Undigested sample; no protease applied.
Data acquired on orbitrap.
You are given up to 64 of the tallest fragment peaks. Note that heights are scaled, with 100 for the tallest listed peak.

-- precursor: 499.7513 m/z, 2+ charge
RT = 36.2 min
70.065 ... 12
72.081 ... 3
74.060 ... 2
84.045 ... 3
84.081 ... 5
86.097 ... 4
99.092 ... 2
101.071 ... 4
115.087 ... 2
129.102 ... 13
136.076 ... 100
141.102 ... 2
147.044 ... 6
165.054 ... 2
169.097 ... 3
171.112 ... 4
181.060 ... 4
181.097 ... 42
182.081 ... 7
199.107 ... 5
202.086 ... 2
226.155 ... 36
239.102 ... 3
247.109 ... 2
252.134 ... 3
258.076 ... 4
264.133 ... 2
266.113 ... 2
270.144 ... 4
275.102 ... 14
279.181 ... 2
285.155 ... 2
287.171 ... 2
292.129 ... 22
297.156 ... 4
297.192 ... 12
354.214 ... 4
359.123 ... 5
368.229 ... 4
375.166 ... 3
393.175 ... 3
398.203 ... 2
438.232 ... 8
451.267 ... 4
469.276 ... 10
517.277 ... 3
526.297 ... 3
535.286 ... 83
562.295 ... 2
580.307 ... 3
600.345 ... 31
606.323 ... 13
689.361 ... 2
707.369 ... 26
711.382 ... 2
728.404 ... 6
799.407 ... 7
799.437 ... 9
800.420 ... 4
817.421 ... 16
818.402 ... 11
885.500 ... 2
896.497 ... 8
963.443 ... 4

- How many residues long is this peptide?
  9 amino acid residues.

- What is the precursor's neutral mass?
  997.488 Da = 2 × (m/z − 1.00728).

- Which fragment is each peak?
  182.081 → y1
239.102 → y2
438.232 → y4
535.286 → y5
606.323 → y6
707.369 → y7
292.129 → b2
393.175 → b3
689.361 → b6
817.421 → b8
818.402 → y8-NH3
275.102 → b2-NH3
375.166 → b3-H2O
799.407 → b8-H2O
264.133 → a2
141.102 → int AP-CO
169.097 → int AP
226.155 → int PK
252.134 → int TAP-H2O
270.144 → int TAP
297.192 → int APK
354.214 → int PKAG
368.229 → int APKA
398.203 → int QTAP
70.065 → immonium P
74.060 → immonium T
84.045 → immonium Q-NH3
84.081 → immonium K-NH3
101.071 → immonium Q
136.076 → immonium Y

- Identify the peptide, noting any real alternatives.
  YQTAPKAGY (0.99)

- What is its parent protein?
  Zinc finger RNA-binding protein (ZFR, Q96KR1), residues 186 to 194.

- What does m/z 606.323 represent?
  Peak m/z 606.323 -> y6: the last 6 residues (APKAGY), charge 1+.